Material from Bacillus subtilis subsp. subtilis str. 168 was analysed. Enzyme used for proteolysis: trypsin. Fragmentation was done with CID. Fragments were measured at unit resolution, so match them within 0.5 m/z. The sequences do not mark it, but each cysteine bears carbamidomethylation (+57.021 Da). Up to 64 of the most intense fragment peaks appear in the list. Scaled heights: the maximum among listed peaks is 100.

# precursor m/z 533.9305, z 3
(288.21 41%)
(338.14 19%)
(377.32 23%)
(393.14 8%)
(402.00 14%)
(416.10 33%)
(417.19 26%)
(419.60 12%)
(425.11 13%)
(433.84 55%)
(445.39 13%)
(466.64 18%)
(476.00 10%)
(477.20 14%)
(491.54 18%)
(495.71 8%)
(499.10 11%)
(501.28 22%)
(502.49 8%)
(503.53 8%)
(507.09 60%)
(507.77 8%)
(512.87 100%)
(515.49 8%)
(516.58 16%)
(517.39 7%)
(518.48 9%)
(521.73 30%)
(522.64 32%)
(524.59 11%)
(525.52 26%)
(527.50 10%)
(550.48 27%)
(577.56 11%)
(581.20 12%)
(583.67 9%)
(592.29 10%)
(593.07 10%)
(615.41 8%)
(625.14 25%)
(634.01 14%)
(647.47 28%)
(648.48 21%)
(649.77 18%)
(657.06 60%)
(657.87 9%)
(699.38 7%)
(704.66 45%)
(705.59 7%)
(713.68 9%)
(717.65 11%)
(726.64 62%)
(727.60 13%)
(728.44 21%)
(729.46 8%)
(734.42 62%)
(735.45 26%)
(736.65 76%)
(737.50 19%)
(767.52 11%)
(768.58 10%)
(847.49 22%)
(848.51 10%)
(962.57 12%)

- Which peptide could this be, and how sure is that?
  KPM(+15.99)KHDLSDDELR
Conf.: confident, 99%

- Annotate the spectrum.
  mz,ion
288.21,y(2)
377.32,b(6) 2+
433.84,b(7) 2+
477.20,b(8) 2+
501.28,b(4)
550.48,y(9) 2+
592.29,b(10) 2+
647.47,y(5)
657.06,b(11) 2+
734.42,y(6)
735.45,y(6) 13C
736.65,y(12) 2+
847.49,y(7)
962.57,y(8)